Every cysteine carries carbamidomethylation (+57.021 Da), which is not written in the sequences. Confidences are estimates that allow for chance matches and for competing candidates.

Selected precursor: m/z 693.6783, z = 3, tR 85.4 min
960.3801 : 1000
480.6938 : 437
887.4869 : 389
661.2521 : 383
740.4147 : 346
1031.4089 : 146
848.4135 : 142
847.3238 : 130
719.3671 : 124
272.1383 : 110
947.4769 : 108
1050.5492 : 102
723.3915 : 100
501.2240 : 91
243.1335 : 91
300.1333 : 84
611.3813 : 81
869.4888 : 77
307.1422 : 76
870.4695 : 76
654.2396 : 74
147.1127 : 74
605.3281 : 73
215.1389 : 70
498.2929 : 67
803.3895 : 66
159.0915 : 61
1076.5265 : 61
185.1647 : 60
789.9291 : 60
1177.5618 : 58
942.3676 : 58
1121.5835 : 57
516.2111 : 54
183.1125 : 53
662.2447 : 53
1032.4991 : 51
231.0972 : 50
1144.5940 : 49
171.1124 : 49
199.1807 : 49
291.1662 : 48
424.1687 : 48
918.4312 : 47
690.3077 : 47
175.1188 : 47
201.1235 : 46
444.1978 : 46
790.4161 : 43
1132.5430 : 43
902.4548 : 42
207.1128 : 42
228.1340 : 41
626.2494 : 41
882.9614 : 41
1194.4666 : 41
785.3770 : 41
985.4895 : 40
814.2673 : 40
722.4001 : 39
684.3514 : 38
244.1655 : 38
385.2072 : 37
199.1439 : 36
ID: [Acetyl]-EKGADFLVTEVENGGSLGSK [tentative, 50%]
Observed mass: 2078.013 Da
Annotated peaks:
147.1127 → y1
291.1662 → y3
605.3281 → y7
690.3077 → b6
719.3671 → y8
785.3770 → b7-H2O
803.3895 → b7
848.4135 → y9
902.4548 → b8
947.4769 → y10
985.4895 → b9-H2O
1076.5265 → y11
1132.5430 → b10
1177.5618 → y12

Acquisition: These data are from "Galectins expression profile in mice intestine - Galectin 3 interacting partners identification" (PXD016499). Organism of origin: Mus musculus. Recorded for this sample: strain: C57BL/6; material: jejunum enterocytes. The digest was prepared with trypsin. Fragmentation method: HCD.